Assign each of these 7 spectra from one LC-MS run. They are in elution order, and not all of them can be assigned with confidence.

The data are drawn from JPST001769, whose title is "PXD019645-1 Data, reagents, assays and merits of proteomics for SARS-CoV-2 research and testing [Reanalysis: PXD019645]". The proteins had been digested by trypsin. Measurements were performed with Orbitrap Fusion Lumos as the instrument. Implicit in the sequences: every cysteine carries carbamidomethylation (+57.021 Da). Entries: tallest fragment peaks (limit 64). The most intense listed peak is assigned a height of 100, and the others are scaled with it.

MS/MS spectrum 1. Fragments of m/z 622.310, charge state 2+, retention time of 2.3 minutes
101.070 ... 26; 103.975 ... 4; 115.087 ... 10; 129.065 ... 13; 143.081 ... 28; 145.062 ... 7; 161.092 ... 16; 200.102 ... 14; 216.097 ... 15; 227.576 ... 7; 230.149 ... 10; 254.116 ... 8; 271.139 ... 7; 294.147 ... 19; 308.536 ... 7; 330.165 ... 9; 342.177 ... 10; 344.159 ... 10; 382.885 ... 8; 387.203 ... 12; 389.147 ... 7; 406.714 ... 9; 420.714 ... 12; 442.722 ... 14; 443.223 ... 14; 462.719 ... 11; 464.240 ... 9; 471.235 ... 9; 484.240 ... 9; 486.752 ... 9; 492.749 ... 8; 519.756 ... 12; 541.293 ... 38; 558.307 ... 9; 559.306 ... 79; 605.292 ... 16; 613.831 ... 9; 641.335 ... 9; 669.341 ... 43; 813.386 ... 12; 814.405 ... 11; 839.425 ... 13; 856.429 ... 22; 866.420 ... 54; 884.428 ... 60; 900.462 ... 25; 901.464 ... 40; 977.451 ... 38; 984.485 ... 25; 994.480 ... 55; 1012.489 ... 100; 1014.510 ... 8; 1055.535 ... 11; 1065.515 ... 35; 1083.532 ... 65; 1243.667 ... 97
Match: none found

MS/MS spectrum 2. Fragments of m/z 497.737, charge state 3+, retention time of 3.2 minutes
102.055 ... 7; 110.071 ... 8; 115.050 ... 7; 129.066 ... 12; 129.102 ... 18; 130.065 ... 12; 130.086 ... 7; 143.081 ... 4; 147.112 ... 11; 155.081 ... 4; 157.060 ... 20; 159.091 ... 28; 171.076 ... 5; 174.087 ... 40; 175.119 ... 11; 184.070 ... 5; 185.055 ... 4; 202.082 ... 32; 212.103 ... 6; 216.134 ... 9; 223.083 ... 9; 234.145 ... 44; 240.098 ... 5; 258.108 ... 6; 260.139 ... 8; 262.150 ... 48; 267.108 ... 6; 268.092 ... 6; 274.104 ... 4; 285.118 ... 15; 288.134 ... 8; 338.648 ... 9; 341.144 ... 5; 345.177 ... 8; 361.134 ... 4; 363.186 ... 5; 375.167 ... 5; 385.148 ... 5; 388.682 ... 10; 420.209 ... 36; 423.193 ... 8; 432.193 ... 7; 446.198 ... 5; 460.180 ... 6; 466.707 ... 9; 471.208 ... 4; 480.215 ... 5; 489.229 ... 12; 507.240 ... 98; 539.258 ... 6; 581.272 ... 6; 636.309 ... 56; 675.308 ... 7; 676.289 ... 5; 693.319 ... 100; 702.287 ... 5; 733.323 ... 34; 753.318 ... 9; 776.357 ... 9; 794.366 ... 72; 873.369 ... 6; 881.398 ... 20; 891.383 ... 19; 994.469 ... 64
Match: no confident match

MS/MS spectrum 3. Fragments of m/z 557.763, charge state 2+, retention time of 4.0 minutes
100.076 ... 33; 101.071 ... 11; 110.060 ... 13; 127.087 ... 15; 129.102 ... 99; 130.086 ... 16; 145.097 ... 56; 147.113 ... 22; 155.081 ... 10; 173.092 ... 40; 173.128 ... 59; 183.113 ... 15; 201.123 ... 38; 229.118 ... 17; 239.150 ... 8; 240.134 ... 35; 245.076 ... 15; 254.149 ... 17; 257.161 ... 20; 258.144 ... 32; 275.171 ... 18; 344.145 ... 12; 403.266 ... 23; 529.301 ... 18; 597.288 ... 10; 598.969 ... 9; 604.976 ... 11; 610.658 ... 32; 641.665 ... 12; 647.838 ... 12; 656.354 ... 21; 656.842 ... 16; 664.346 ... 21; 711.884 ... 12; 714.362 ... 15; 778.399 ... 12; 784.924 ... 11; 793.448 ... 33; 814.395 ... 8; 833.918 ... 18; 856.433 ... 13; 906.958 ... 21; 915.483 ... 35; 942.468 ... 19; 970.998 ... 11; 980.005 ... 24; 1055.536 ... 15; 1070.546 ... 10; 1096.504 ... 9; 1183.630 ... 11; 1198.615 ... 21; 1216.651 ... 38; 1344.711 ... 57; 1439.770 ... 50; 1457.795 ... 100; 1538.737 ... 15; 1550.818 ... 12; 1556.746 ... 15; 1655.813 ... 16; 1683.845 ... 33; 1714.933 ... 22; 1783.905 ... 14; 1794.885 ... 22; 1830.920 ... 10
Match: not identified

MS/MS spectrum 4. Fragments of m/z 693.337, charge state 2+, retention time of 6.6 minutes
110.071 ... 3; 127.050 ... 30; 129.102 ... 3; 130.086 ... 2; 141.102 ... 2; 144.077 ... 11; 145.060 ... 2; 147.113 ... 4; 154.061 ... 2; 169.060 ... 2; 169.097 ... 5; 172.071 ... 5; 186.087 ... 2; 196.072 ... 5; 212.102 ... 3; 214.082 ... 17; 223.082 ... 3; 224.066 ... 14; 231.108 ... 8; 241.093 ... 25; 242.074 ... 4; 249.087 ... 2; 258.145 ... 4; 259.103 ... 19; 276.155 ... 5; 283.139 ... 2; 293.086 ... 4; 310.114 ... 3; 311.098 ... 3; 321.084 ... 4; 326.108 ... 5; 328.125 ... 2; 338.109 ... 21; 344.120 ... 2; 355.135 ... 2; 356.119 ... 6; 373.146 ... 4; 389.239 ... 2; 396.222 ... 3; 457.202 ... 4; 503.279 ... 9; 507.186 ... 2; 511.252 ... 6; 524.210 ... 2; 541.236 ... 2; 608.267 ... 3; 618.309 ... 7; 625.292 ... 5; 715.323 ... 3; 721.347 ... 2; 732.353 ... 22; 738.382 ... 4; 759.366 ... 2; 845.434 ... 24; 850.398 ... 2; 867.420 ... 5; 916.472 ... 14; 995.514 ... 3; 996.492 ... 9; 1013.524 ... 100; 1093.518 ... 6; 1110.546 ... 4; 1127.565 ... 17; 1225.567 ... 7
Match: no peptide assigned

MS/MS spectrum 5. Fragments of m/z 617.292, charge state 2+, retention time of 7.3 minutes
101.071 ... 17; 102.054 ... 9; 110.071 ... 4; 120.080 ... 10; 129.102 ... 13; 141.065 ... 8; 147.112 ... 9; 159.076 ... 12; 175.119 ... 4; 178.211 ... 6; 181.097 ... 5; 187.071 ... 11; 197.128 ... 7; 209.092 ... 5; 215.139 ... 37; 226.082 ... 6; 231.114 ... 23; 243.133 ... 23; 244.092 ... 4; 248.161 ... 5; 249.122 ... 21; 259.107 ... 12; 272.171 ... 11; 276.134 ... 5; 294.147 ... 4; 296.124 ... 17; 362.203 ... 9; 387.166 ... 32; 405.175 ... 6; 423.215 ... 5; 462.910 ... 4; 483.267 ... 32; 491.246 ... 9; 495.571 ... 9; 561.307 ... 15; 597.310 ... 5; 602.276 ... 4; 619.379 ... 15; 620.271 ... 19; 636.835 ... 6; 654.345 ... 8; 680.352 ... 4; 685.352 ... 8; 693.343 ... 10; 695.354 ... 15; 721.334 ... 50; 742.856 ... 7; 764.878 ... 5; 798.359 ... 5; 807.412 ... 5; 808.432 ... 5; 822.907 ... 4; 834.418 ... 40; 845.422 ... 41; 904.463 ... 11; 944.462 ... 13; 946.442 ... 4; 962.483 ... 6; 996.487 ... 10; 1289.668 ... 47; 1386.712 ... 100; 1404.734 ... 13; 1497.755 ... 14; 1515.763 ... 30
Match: no peptide assigned

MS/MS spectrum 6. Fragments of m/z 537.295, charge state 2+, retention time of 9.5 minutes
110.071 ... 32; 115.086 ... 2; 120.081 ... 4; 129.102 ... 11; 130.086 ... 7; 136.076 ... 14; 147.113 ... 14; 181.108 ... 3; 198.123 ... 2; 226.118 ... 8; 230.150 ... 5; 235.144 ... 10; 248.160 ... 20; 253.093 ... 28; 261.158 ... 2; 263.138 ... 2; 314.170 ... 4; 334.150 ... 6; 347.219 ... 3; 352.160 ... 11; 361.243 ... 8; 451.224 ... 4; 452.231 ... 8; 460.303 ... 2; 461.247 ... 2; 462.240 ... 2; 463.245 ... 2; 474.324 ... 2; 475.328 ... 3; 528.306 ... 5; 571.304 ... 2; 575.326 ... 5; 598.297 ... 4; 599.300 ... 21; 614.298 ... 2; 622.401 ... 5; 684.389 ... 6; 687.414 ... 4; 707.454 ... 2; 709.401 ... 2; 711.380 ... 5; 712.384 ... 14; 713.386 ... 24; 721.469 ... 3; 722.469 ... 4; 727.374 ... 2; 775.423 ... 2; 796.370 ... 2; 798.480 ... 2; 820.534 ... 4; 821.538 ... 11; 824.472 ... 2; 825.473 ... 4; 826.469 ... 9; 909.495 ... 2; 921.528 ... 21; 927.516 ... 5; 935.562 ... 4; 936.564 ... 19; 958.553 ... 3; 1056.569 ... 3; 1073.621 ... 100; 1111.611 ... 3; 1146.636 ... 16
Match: none found

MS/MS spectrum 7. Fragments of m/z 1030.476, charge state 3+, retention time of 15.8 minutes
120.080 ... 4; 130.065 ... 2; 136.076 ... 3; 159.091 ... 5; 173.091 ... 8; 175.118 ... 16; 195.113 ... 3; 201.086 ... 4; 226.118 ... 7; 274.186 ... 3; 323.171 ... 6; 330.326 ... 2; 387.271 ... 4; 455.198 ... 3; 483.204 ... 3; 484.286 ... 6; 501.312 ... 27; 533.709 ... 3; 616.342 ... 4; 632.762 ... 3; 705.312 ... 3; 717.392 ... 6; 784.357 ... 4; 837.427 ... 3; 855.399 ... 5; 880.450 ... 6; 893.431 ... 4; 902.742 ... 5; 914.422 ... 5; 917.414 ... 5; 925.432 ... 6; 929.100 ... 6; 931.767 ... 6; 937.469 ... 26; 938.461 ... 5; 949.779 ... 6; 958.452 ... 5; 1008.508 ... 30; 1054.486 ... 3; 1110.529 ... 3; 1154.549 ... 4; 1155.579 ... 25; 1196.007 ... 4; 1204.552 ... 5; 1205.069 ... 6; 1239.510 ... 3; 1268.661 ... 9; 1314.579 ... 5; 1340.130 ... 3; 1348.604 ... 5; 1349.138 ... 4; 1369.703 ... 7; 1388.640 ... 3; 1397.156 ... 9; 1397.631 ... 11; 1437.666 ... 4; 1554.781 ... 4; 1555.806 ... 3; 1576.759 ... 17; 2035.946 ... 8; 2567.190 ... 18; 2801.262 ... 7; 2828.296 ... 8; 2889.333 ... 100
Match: no confident match